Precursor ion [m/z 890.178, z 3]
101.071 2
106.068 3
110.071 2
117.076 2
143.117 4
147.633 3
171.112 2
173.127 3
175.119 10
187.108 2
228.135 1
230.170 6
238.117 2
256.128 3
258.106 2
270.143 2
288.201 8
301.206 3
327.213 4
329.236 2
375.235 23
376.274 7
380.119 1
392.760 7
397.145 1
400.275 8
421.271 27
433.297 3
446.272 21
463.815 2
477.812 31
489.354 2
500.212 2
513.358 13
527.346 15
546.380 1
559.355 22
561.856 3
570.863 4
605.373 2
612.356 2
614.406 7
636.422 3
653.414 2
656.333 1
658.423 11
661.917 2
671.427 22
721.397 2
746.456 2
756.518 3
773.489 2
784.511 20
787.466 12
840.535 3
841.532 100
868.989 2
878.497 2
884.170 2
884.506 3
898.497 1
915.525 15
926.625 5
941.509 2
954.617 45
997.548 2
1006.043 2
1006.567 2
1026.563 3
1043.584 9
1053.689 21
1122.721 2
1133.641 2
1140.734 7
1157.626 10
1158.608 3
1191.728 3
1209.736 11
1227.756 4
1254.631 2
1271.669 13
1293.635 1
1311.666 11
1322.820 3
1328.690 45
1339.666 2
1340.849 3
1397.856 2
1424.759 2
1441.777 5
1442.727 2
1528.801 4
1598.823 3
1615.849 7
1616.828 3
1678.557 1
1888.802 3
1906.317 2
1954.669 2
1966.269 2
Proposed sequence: [TMT6plex]-AVITGLGIVSSIGNNQQEVLASLR
How sure: high
Theoretical neutral mass: 2667.5122 Da
Backbone bonds with an ion: 23 of 23
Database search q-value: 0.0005
Precursor neutral mass: 2667.512 Da
Peak assignments: {"b7": 841.532, "y12": 1328.690, "b8": 954.617, "y3": 375.235, "b5": 671.427, "y5": 559.355, "y4": 446.272, "b9": 1053.689, "b6": 784.511, "y8": 915.525, "b3": 513.358, "y11": 1271.669, "y7": 787.466, "y6": 658.423, "y12-NH3": 1311.666, "b11-H2O": 1209.736, "y10": 1157.626, "y1": 175.119, "y9": 1043.584, "b2": 400.275, "y2": 288.201, "b4": 614.406, "y15": 1615.849, "tag ion": 230.170, "y13": 1441.777, "a8": 926.625, "internal-GL-CO": 143.117, "y14": 1528.801, "b11": 1227.756, "b12-H2O": 1322.820, "b1": 301.206, "y9-NH3": 1026.563, "p-NH3+++": 884.506, "y15-NH3": 1598.823, "a6": 756.518, "y13++": 721.397, "b13": 1397.856, "y11-NH3": 1254.631, "b5-H2O": 653.414, "y13-NH3": 1424.759, "internal-VS": 187.108, "internal-GL": 171.112, "internal-QE": 258.106, "immonium Q": 101.071, "internal-NQQE": 500.212, "p-H2O+++": 884.170, "y12-NH3++": 656.333, "internal-GLG": 228.135, "y8-NH3": 898.497}

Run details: The proteins had been digested by trypsin. Which fragmentation method? HCD.